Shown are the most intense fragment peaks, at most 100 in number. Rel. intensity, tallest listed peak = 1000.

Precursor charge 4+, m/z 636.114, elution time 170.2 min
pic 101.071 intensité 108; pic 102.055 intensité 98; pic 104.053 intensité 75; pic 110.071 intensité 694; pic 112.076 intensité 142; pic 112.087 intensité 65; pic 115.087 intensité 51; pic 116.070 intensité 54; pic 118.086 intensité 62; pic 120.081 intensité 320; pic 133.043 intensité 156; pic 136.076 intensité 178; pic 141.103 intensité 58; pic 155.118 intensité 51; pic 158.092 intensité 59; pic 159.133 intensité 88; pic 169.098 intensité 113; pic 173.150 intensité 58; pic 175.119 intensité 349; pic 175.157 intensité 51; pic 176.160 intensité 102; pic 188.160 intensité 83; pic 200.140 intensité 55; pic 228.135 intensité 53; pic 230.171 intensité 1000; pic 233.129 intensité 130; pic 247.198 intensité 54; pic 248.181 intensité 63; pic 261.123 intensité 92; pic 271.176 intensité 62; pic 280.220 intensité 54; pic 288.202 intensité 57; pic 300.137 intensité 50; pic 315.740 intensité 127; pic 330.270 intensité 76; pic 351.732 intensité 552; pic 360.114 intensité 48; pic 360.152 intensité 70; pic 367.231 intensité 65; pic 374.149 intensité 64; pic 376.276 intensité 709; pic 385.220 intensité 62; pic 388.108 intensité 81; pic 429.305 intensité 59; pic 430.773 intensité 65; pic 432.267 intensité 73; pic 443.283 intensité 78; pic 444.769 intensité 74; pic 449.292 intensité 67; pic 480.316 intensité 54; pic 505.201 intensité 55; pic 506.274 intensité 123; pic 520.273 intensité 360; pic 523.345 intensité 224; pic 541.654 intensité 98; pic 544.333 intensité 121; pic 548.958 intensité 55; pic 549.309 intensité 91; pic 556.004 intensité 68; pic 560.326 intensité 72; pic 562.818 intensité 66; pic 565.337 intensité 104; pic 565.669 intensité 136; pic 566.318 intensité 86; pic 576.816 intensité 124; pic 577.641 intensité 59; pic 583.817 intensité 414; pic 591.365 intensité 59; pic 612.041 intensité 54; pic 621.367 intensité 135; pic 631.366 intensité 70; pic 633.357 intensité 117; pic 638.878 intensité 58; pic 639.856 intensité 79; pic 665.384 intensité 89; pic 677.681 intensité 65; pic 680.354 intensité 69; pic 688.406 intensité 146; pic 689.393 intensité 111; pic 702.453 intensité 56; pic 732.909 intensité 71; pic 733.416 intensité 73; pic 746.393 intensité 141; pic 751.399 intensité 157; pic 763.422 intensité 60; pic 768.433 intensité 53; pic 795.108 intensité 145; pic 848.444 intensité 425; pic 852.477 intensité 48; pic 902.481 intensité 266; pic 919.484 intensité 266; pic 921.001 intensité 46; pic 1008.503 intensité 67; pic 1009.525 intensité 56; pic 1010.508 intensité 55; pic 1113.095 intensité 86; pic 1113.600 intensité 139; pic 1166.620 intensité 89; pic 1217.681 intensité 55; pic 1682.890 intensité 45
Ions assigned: 175.119: y1 +R, 288.202: y2 +I, 549.309: y4 +FN, 680.354: y5 +M, 751.399: y6 +A, 848.444: y7 +P, 919.484: y8 +A, 638.878: y9 2+ +K(tmt), 688.406: y10 2+ +V, 702.453: b2 +(tmt)-K(tmt)D, 351.732: b2 2+, 444.769: b3 2+ +W, 1166.620: b5 +YD, 583.817: b5 2+, 633.357: b6 2+ +V, 541.654: b7 3+ +K(tmt), 565.337: b8 3+ +A, 621.367: b10 3+ +PA, 158.092: y1-NH3, 271.176: y2-NH3, 385.220: y3-NH3, 300.137: internal PAM, 104.053: M immonium, 112.087: R-NH3 immonium, 120.081: F immonium, 136.076: Y immonium, 230.171: cleaved tag, 565.669: b8 3+ iso1
Proposed peptides:
- (tmt)-K(tmt)DWYDVK(tmt)APAMFNIR, probability 0.99
Modifications: a TMT 6/10/11-plex tag on the N-terminus, a TMT 6/10/11-plex tag on K1 and a TMT 6/10/11-plex tag on K7; Elemental formula: C110[13C]12H188N25[15N]3O28S; Calculated monoisotopic mass: 2540.4182 Da; Share of listed intensity explained: 41%; Backbone bonds with an ion: 11 of 14; Observed mass: 2540.427 Da; Residues whose order the peaks leave open: K1-D2, Y4-D5, F12-N13

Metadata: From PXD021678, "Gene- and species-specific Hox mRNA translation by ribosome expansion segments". The specimen is from Mus musculus. Experimental condition: strain: C3H/10T1/2; material: cell lysate; extract: 4xS1m aptamer RNA pulldown, RNase A eluate. For digestion, trypsin was used. Instrument used: LTQ Orbitrap Elite. Fragmentation used: HCD.